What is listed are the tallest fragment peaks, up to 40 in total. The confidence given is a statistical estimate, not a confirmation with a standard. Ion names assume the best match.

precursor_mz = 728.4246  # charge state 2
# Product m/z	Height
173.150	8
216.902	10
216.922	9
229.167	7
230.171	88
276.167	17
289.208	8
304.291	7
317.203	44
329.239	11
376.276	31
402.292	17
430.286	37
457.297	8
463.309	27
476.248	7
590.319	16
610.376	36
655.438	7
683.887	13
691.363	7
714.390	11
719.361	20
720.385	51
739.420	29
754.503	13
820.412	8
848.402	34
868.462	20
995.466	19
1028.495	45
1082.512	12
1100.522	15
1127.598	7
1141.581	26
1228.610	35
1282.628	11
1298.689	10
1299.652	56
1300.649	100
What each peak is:
y2: 276.167
y4: 476.248
y10: 1127.598
b1: 329.239
b2: 457.297
b4: 655.438
b5: 754.503
intact tag: 230.171
Call: (+229.16)-VQVVVPEAETR (probable)
Formula: C61[13C]4H111N16[15N]O20; Calculated mass: 1454.8296 Da; Precursor error: +3.5 ppm; Matched intensity: 17%; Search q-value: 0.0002; Protein: Nodal modulator 1 (Nomo1, D3ZSA9); Residues: 456-466; Taxon: Rattus norvegicus; Observed mass: 1454.835 Da
Likely co-fragmented peptide: (+229.16)-SIC(+57.02)EEFSK(+229.16) (2+, m/z 729.39): y1 376.276, b2 430.286, y2 463.309, b3 590.319, y3 610.376, b4 719.361, y4 739.420, b5 848.402, y5 868.462, b6 995.466, y6 1028.495, y7 1141.581

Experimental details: The sample is from Rattus norvegicus. Sample details: material: adenohypophysis; multiplexed conditions: negative control and GnRH (gonadorelin) treated. Protease used: trypsin. Fragment spectra were generated by HCD and measured on Q Exactive HF.